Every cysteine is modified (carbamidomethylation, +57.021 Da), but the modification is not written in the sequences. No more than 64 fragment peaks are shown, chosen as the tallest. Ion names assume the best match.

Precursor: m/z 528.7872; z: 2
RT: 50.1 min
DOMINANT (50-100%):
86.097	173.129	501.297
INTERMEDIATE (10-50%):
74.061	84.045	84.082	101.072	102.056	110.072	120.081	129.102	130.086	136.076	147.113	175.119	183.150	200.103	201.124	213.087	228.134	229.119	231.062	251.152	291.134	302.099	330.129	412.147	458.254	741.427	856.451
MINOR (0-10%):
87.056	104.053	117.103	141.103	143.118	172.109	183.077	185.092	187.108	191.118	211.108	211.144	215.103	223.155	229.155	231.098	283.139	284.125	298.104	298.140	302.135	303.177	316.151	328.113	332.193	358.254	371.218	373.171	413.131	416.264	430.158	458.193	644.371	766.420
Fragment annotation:
mz,ion
173.129,a2
86.097,L/I immonium
741.427,y7
201.124,b2
856.451,y8
74.061,a1
175.119,y1
644.371,y6
316.151,b3
303.177,y3
328.113,DPD internal
416.264,y4
371.218,y7^2
298.140,b3-H2O
Match: TVDPDLLAGR
Assignment confidence: 0.99
Competing matches: none found
Modified residues: none
Error: -1.2 ppm
Share of listed intensity explained: 34%
Residues the ladder does not order: T1-V2, D5-L6, A8-G9

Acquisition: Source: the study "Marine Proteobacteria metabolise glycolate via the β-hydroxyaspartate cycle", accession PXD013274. The sample was sourced from Paracoccus denitrificans PD1222. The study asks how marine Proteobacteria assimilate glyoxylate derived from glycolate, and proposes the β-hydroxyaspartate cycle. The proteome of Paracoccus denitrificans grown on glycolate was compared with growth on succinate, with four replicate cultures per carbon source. Recorded for this sample: strain: PD1222; material: cells; time: mid-exponential phase; extract: SDS lysate, tryptic peptides (SP3). The protease used was trypsin. The mass spectrometer was Q Exactive.